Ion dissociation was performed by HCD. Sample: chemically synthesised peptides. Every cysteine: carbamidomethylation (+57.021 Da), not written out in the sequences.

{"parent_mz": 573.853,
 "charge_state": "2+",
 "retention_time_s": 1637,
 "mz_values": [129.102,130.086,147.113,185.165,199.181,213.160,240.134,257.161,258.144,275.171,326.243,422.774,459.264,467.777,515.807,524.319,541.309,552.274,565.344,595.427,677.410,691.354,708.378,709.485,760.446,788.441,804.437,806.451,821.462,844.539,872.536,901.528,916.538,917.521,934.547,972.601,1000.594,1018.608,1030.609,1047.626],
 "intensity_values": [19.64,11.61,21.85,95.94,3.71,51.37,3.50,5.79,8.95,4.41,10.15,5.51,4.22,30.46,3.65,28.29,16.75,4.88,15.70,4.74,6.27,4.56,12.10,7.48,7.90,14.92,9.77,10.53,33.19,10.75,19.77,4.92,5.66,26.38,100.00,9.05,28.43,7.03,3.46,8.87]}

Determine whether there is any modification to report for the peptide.
None.

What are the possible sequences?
{"VILLRNYQK": "secure, 99%"}

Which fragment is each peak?
934.55 -> y7; 185.17 -> a2; 213.16 -> b2; 821.46 -> y6; 467.78 -> y7^2+; 1000.59 -> b8; 524.32 -> y8^2+; 917.52 -> y7-NH3; 147.11 -> y1; 872.54 -> b7; 129.10 -> y1-H2O; 565.34 -> precursor-NH3^2+; 708.38 -> y5; 130.09 -> y1-NH3; 844.54 -> a7; 326.24 -> b3; 804.44 -> y6-NH3; 972.60 -> a8; 258.14 -> y2-NH3; 1047.63 -> y8; 257.16 -> y2-H2O; 552.27 -> y4; 595.43 -> b5; 691.35 -> y5-NH3; 275.17 -> y2; 459.26 -> y7-NH3^2+; 515.81 -> y8-NH3^2+; 1030.61 -> y8-NH3

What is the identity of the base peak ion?
The m/z 934.547 peak is y7, meaning the last 7 residues (LLRNYQK), charge 1+.